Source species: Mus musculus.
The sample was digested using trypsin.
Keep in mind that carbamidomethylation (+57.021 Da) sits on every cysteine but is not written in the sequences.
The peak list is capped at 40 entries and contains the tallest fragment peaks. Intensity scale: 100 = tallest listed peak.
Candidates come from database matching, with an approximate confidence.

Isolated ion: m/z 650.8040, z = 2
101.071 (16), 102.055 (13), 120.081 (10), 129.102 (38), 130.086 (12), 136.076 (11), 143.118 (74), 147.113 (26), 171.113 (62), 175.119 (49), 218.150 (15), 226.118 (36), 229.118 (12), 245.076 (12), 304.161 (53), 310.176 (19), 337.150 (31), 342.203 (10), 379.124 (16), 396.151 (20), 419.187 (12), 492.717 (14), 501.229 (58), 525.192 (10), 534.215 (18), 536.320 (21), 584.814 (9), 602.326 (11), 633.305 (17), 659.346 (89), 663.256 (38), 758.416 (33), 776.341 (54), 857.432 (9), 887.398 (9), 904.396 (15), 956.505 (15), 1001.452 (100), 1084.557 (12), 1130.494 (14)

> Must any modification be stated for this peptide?
No reportable modification.

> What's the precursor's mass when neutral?
1299.593 Da, from (m/z − 1.00728) × 2.

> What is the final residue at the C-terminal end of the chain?
Arginine, symbol R.

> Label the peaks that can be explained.
y8 1001.452; a2 143.118; b2 171.113; y8++ 501.229; y6 776.341; y2 304.161; y1 175.119; y5 663.256; int PQ 226.118; y4 534.215; immonium Q 101.071; y7 904.396; y8-NH3++ 492.717; y9 1130.494; immonium E 102.055; y3 419.187; int ED 245.076; int VE 229.118

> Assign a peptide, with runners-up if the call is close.
AVEPQLEDDER
Estimated probability: 99%
Competing matches: none close

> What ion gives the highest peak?
For m/z 1001.452, the assignment is y8: the last 8 residues (PQLEDDER), charge 1+.

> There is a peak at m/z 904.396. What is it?
m/z 904.396: y7, the last 7 residues (QLEDDER), charge 1+.